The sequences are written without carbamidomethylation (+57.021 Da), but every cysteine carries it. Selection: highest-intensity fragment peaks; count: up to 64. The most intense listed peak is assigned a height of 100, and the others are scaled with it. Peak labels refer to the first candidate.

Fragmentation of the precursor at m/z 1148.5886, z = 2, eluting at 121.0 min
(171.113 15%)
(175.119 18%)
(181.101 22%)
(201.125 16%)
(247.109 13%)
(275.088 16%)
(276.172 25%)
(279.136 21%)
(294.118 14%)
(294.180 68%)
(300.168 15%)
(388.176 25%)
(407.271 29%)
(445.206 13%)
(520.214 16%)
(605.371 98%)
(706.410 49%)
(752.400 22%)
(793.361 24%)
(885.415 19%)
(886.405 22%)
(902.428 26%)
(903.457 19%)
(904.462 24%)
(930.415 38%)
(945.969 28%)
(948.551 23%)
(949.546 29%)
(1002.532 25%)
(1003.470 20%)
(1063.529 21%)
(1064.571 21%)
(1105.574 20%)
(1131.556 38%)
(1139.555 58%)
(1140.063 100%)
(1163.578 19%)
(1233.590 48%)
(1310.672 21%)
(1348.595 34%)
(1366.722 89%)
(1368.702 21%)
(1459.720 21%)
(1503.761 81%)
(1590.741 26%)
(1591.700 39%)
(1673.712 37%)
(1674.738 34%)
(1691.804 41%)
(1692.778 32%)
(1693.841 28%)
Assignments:
ion	m/z
y2-H2O	276.172
y2	294.180
y3	407.271
y5	605.371
y6	706.410
y13++	752.400
b6	793.361
b15-NH3++	886.405
a7	902.428
b7	930.415
y16++	945.969
y8	948.551
y17++	1002.532
precursor-H2O++	1139.555
precursor-NH3++	1140.063
b10	1233.590
b11	1348.595
y12	1366.722
y13	1503.761
b13	1590.741
b14-NH3	1674.738
b14	1691.804
Top hit: EYLCNLHGFVDIETPTLFK
Assignment confidence: very high
Modified residues: only the fixed ones | Bonds covered: 10 of 18 | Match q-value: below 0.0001 | Species: Homo sapiens | Order not shown by the fragments: E1-Y2, C4-L6, G8-V10, I12-E13, P15-T16, F18-K19

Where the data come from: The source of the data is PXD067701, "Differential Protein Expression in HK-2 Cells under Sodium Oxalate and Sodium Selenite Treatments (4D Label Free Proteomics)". Taxonomy: Homo sapiens. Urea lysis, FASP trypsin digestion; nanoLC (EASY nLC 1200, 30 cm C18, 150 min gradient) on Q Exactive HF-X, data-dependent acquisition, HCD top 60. Experimental condition: strain: HK-2; material: cells. Protease: trypsin. Ion dissociation was performed by HCD.